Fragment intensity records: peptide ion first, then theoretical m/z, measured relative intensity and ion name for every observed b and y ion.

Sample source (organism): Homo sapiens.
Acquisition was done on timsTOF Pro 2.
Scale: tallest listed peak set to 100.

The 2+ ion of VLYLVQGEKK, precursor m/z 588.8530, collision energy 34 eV
> 376.223=24 = b3+
> 461.272=100 = y4+
> 489.307=28 = b4+
> 589.330=11 = y5+
> 688.399=73 = y6+
> 801.483=57 = y7+
> 964.546=68 = y8+
> 1077.630=9 = y9+

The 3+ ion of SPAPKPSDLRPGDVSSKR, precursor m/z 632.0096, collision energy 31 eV
> 353.182=39 = b4+
> 525.291=16 = b10++
> 557.820=100 = y10++
> 576.346=67 = y5+
> 780.389=48 = b8+

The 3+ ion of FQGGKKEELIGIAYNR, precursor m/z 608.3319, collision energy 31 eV
> 276.134=51 = b2+
> 289.162=39 = y2+
> 452.225=35 = y3+
> 509.272=42 = b9++
> 518.272=30 = b5+
> 523.262=57 = y4+
> 636.346=18 = y5+
> 646.367=8 = b6+
> 693.368=100 = y6+
> 774.431=16 = y14++
> 775.410=28 = b7+
> 806.452=23 = y7+
> 904.452=7 = b8+
> 919.536=35 = y8+
> 1017.536=18 = b9+
> 1048.579=7 = y9+
> 1177.621=37 = y10+
> 1187.642=20 = b11+

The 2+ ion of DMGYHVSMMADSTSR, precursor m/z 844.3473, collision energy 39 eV
> 304.096=100 = b3+
> 363.199=42 = y3+
> 450.231=53 = y4+
> 467.159=36 = b4+
> 565.258=26 = y5+
> 604.218=72 = b5+
> 636.295=8 = y6+
> 703.287=51 = b6+
> 767.335=26 = y7+
> 790.319=30 = b7+
> 898.376=18 = y8+
> 921.359=61 = b8+
> 985.408=60 = y9+
> 1052.400=44 = b9+
> 1084.476=74 = y10+
> 1221.535=19 = y11+
> 1238.464=12 = b11+

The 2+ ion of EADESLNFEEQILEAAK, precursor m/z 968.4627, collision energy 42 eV
> 289.187=32 = y3+
> 316.114=69 = b3+
> 418.230=70 = y4+
> 445.157=54 = b4+
> 531.314=36 = y5+
> 532.189=92 = b5+
> 644.398=52 = y6+
> 645.273=58 = b6+
> 759.316=14 = b7+
> 772.456=100 = y7+
> 901.499=86 = y8+
> 906.384=16 = b8+
> 1030.542=80 = y9+
> 1177.610=34 = y10+
> 1291.653=75 = y11+
> 1404.737=58 = y12+
> 1405.612=76 = b12+
> 1491.769=14 = y13+
> 1518.696=64 = b13+
> 1647.738=48 = b14+

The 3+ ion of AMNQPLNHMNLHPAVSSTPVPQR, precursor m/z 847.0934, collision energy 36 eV
> 569.814=64 = y11++
> 596.352=18 = y5+
> 655.323=12 = b6+
> 697.399=65 = y6+
> 701.329=31 = b12++
> 784.431=35 = y7+
> 871.463=100 = y8+
> 906.425=30 = b8+
> 1037.466=13 = b9+
> 1041.569=71 = y10+
> 1048.047=15 = y19++
> 1138.621=30 = y11+

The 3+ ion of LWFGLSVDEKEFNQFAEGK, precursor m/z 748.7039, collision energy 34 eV
> 300.171=100 = b2+
> 333.177=72 = y3+
> 404.214=35 = y4+
> 447.239=62 = b3+
> 504.261=62 = b4+
> 551.282=49 = y5+
> 599.299=74 = y10++
> 663.820=97 = y11++
> 721.333=62 = y12++
> 770.868=32 = y13++
> 793.384=38 = y7+
> 814.384=74 = y14++
> 870.926=18 = y15++
> 899.436=67 = y16++
> 940.452=58 = y8+
> 972.971=76 = y17++
> 1066.010=58 = y18++
> 1069.495=90 = y9+
> 1197.590=14 = y10+
> 1326.632=31 = y11+
> 1441.659=19 = y12+

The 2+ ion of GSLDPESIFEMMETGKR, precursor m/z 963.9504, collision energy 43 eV
> 599.267=44 = b6+
> 686.299=76 = b7+
> 799.383=45 = b8+
> 852.407=64 = y7+
> 1128.518=18 = y9+
> 1241.602=44 = y10+
> 1328.634=80 = y11+
> 1554.729=100 = y13+